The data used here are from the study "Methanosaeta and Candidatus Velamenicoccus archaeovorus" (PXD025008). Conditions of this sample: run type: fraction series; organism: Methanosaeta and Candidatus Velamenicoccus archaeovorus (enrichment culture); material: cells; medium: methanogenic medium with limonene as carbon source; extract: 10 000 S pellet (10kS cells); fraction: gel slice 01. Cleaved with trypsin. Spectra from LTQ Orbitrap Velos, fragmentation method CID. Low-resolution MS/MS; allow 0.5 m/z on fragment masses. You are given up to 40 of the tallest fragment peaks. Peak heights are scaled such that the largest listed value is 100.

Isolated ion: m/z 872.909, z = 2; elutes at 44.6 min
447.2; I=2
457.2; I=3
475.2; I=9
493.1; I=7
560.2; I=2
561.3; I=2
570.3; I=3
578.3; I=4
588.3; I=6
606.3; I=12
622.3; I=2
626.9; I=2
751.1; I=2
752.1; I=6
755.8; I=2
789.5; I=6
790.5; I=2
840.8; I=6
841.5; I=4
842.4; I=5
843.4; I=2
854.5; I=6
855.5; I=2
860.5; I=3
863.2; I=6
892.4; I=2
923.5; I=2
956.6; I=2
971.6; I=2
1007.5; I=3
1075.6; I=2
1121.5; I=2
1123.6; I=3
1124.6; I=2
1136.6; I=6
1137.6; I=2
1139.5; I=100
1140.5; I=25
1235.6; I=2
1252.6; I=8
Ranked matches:
#1 EISYIPAEGYAAGEM(+15.99)K: 90%
Monoisotopic mass: 1743.8026 Da
Intensity explained: 73%
Bond coverage: 5 of 15
Order not fixed by the main ion series: E1-I2, S3-Y4, P6-E8, G9-Y10, A11-K16
Fragment ions:
b4-H2O 475.2
b4 493.1
y11++ 570.3
a5 578.3
b5-H2O 588.3
b5 606.3
y6 622.3
y14++ 752.1
y8 842.4
y8 M+1 843.4
y11-H2O 1121.5
b10 1123.6
b10 M+1 1124.6
y11 1139.5
y11 M+1 1140.5
y12-NH3 1235.6
y12 1252.6